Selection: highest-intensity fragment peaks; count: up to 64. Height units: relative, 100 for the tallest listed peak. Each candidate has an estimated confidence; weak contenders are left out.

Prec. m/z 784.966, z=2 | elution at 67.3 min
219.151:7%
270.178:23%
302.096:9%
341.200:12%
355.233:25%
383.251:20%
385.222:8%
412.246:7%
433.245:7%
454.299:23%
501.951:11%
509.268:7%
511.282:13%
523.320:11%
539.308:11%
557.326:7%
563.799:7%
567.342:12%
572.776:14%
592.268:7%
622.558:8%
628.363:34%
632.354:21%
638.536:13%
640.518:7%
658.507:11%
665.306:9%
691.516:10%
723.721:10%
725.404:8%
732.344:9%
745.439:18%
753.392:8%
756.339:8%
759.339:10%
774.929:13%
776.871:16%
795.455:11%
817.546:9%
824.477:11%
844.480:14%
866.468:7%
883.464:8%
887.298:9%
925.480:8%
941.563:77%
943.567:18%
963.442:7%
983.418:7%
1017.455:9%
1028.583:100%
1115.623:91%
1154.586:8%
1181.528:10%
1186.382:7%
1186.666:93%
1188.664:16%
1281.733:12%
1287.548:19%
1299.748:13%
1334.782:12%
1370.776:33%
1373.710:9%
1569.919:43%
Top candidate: VVALASSPVISEGLVK
Est. probability: 0.99
Intensity explained: 53%
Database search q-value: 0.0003
Observed mass: 1567.917 Da
Residues the ladder does not order: S11-K16
Ions assigned: 270.178: b3+, 355.233: VALA internal, 454.299: b5+, 523.320: b6-H2O+, 628.363: b7+, 632.354: y6+, 725.404: b8+, 745.439: y7+, 824.477: b9+, 941.563: y9+, 1028.583: y10+, 1115.623: y11+, 1186.666: y12+, 1281.733: y13-H2O+, 1299.748: y13+, 1370.776: y14+

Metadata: Proteolysis: trypsin. MS/MS acquired on timsTOF Pro.